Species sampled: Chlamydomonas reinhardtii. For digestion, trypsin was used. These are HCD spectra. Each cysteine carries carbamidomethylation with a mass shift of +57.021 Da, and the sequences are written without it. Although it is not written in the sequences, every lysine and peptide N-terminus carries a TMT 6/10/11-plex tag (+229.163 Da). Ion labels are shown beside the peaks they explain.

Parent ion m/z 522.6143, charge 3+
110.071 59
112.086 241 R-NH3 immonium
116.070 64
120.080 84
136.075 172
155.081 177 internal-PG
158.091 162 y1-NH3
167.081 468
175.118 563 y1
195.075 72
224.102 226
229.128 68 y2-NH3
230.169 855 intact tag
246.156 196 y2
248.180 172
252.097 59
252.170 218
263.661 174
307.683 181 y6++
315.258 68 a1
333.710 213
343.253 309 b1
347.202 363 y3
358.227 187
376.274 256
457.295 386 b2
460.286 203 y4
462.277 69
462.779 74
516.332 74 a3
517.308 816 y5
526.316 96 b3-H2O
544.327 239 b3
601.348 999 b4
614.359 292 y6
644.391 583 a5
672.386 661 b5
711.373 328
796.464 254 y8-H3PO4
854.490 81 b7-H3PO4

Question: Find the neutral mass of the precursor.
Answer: First m/z − 1.00728, then × 3: 1564.821 Da.

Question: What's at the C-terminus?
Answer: R = arginine.

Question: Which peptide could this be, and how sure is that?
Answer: LNSGALS[+79.9663]PGITAR 99%

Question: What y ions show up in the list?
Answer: y1, y2, y3, y4, y5 and y6.

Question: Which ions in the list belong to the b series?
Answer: b1, b2, b3, b4 and b5.